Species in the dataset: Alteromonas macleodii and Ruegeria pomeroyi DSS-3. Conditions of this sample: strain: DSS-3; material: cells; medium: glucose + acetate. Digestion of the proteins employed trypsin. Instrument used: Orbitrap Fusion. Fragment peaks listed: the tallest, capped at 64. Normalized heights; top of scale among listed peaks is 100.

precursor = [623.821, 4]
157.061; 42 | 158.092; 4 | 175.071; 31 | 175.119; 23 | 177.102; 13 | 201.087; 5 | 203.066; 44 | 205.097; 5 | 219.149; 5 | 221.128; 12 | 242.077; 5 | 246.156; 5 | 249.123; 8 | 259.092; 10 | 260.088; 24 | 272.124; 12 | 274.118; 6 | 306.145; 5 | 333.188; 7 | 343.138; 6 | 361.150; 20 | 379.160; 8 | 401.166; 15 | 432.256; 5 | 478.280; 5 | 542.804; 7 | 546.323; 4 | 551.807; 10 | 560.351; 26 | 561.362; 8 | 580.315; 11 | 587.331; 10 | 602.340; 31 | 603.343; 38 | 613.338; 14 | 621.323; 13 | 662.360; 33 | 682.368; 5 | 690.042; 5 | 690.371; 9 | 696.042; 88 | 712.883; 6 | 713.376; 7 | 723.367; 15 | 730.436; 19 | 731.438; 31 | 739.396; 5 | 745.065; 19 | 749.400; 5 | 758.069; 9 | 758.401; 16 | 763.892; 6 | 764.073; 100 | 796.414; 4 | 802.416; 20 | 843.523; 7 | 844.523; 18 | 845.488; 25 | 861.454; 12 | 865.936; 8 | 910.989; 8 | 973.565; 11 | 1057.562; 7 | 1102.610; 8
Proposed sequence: SDGFTFVGTRPNRPDGLDKVTGR, 99%
Monoisotopic mass: 2491.2568 Da; Intensity explained: 57%; Bond coverage: 14 of 22; Protein's organism: Ruegeria pomeroyi; Residues whose order the peaks leave open: G8-R10, P11-R13, P14-D15, G16-D18, T21-G22
Peak labels:
157.061; 42 ? | 158.092; 4 y1-NH3 | 175.071; 31 a2 | 175.119; 23 y1 | 177.102; 13 int. GF-CO | 201.087; 5 ? | 203.066; 44 b2 | 205.097; 5 int. GF | 219.149; 5 ? | 221.128; 12 int. FT-CO | 242.077; 5 b3-H2O | 246.156; 5 ? | 249.123; 8 int. FT | 259.092; 10 ? | 260.088; 24 b3 | 272.124; 12 ? | 274.118; 6 ? | 306.145; 5 int. GFT | 333.188; 7 y3 | 343.138; 6 ? | 361.150; 20 ? | 379.160; 8 ? | 401.166; 15 int. DGLD | 432.256; 5 y4 | 478.280; 5 ? | 542.804; 7 ? | 546.323; 4 ? | 551.807; 10 ? | 560.351; 26 y5 | 561.362; 8 ? | 580.315; 11 y16+++ | 587.331; 10 ? | 602.340; 31 ? | 603.343; 38 ? | 613.338; 14 y17+++ | 621.323; 13 ? | 662.360; 33 y18+++ | 682.368; 5 ? | 690.042; 5 ? | 690.371; 9 ? | 696.042; 88 y19+++ | 712.883; 6 y13++ | 713.376; 7 ? | 723.367; 15 ? | 730.436; 19 ? | 731.438; 31 ? | 739.396; 5 ? | 745.065; 19 y20+++ | 749.400; 5 ? | 758.069; 9 ? | 758.401; 16 ? | 763.892; 6 ? | 764.073; 100 y21+++ | 796.414; 4 ? | 802.416; 20 y22+++ | 843.523; 7 ? | 844.523; 18 ? | 845.488; 25 y8 | 861.454; 12 y16-NH3++ | 865.936; 8 ? | 910.989; 8 y17-NH3++ | 973.565; 11 ? | 1057.562; 7 y10 | 1102.610; 8 ?